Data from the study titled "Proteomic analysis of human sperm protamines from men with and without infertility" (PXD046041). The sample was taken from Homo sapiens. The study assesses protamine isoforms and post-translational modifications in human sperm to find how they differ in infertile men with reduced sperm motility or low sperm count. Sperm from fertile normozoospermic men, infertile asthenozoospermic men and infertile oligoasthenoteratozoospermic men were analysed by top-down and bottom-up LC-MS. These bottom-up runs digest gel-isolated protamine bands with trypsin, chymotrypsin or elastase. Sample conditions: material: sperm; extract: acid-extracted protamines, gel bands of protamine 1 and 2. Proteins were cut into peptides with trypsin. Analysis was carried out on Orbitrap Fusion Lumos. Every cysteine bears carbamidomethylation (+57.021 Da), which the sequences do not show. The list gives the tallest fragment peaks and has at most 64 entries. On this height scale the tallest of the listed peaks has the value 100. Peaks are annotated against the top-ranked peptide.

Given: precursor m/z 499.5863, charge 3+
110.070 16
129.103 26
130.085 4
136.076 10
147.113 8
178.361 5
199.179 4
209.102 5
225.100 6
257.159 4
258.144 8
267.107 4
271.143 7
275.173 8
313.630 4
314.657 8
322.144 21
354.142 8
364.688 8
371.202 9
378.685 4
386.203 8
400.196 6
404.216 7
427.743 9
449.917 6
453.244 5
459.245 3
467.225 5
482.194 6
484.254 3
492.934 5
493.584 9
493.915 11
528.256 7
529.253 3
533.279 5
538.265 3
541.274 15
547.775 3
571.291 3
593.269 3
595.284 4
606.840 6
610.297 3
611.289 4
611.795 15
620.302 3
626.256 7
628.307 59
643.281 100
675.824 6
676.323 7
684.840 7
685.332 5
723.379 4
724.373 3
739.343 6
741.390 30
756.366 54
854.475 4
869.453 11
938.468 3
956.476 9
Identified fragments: 147.113: y1+ +K | 275.173: y2+ +Q | 404.216: y3+ +E | 541.274: y4+ +H | 271.143: y4++ | 628.307: y5+ +S | 314.657: y5++ | 741.390: y6+ +L | 371.202: y6++ | 854.475: y7+ +L | 427.743: y7++ | 400.196: b3+ +NRE | 528.256: b4+ +Q | 643.281: b5+ +D | 322.144: b5++ | 756.366: b6+ +L | 378.685: b6++ | 869.453: b7+ +L | 956.476: b8+ +S | 611.795: b10++ +HE | 675.824: b11++ +Q | 129.103: y1-H2O+ | 130.085: y1-NH3+ | 258.144: y2-NH3+ | 386.203: y3-H2O+ | 610.297: y5-H2O+ | 723.379: y6-H2O+ | 724.373: y6-NH3+ | 626.256: b5-NH3+ | 313.630: b5-NH3++ | 739.343: b6-NH3+ | 938.468: b8-H2O+ | 538.265: b9-H2O++ | 493.584: p-H2O+++ | 493.915: p-NH3+++ | 225.100: SH internal | 267.107: HE internal | 354.142: SHE internal | 467.225: LSHE internal | 110.070: immonium H | 676.323: b11++ iso1
Candidate peptides: {"NREQDLLSHEQK": 0.99}
PTMs: none
Elemental formula: C61H101N21O23
Theoretical neutral mass: 1495.7379 Da
Precursor mass error: -0.6 ppm
Share of listed intensity explained: 83%
Bonds covered: 9 of 11
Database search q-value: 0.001
Protein: Semenogelin-1 (SEMG1, P04279)
Position in protein: 412-423
Protein's organism: Homo sapiens
Neutral mass: 1495.737 Da
Residues whose order the peaks leave open: N1-E3